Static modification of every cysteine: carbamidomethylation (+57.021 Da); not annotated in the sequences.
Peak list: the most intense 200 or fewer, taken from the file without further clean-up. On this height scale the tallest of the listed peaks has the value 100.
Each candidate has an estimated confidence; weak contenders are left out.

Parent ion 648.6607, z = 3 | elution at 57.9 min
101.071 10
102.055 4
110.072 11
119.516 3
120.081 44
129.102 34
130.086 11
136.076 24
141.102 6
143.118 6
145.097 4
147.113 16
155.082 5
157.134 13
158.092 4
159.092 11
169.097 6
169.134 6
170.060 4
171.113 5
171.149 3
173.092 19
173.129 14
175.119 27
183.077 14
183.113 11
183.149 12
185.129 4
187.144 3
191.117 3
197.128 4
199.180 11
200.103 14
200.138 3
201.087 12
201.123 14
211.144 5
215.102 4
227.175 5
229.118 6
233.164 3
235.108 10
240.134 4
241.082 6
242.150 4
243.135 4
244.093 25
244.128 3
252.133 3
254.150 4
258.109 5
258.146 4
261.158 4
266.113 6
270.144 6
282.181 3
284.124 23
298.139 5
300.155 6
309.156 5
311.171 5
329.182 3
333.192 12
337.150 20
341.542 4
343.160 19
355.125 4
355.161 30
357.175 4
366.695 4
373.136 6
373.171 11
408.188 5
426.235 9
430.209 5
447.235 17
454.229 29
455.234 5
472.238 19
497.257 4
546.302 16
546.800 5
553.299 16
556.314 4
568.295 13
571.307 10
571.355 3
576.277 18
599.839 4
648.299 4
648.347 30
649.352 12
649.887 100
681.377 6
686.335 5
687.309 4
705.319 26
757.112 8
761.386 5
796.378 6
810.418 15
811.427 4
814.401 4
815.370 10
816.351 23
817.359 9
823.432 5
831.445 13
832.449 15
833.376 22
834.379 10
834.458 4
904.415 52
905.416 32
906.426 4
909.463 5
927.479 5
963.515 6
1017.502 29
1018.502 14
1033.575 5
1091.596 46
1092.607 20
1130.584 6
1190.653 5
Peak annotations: y1 +K (147.113), y2 +W (333.192), y3 +N (447.235), y4 +E (576.277), y5 +E (705.319), y6 +Q (833.376), y7 +A (904.415), y8 +L (1017.502), y9 +I (1130.584), b2 +EA (201.087), b4 +TA (373.171), b5 +V (472.238), b6 +V (571.307), b7 +D (686.335), b8 +Q (814.401), b9 +I (927.479), y1-18 (129.102), y1-17 (130.086), y3-17 (430.209), y5-18 (687.309), y6-18 (815.370), y6-17 (816.351), y6-18^2 (408.188), b2-18 (183.077), b3-18 (284.124), b4-18 (355.161), b5-18 (454.229), b6-18 (553.299), b8-18 (796.378), b9-18 (909.463), a1 (102.055), a2 (173.092), internal-AV-28 (143.118), internal-LA-28 (157.134), internal-AV (171.113), internal-LA (185.129), internal-IL-28 (199.180), internal-AQ (200.103), internal-VD (215.102), internal-IL (227.175), internal-QI (242.150), internal-DQ (244.093), internal-ATA (244.128), internal-QE (258.109), internal-VDQ (343.160), internal-EEN-18 (355.125), internal-DQI (357.175), internal-EEN (373.136), imm Q (101.071), imm W (159.092), b5-18 isotope (455.234), y6-17 isotope (817.359), y6 isotope (834.379), y7 isotope (905.416), y7 2nd isotope (906.426), y8 isotope (1018.502)
Potential peptides:
* EATAVVDQILAQEENWK (99%)
Modified residues: none; Cleavages seen: 14 of 16; Protein: StAR-related lipid transfer protein 3 (STARD3, Q14849); Position in protein: 244-260; Taxon: Homo sapiens; Neutral mass: 1942.960 Da; Stretches of unproven order: E1-A2, T3-A4

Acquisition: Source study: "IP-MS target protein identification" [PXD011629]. Sample details: material: SDS-PAGE gel band of immunoprecipitate; treatment: immunoprecipitation with monoclonal antibody; extract: antibody pull-down, in-gel digest. For digestion, trypsin was used. MS/MS fragmentation: HCD.